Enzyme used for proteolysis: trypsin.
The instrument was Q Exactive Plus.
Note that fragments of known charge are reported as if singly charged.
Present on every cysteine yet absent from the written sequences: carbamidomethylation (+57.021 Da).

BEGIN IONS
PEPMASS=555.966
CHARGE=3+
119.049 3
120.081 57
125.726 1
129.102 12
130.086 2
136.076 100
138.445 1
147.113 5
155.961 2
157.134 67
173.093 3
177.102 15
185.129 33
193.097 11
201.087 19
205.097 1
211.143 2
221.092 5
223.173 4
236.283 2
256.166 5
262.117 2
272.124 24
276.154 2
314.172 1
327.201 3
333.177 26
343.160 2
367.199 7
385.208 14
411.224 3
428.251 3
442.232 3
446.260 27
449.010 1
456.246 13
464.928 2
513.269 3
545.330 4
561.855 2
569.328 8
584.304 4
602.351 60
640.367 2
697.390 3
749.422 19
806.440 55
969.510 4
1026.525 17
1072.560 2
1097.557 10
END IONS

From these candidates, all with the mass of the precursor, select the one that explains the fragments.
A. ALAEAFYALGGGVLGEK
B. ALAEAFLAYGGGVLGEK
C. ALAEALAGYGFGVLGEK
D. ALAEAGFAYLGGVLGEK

Pick C, ALAEALAGYGFGVLGEK.

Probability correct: 0.99
Peak annotations: 136.076 Imm-Y | 157.134 a(2) | 602.351 y(6) | 120.081 Imm-F | 806.440 y(8) | 185.129 b(2) | 446.260 y(4) | 333.177 y(3) | 272.124 int. AEA | 201.087 int. AE | 749.422 y(7) | 1026.525 y(10) | 177.102 int. GF-CO | 385.208 b(4) | 456.246 b(5) | 129.102 y(1)-H2O | 193.097 int. GY-CO | 1097.557 y(11) | 569.328 b(6) | 367.199 b(4)-H2O | 147.113 y(1) | 221.092 int. GY | 256.166 b(3) | 969.510 y(9) | 545.330 y(5) | 327.201 int. GVLG | 697.390 b(8) | 428.251 y(4)-H2O | 173.093 int. AE-CO | 130.086 y(1)-NH3 | 276.154 y(2) | 640.367 b(7) | 262.117 int. GFG | 205.097 int. GF | 314.172 int. LAE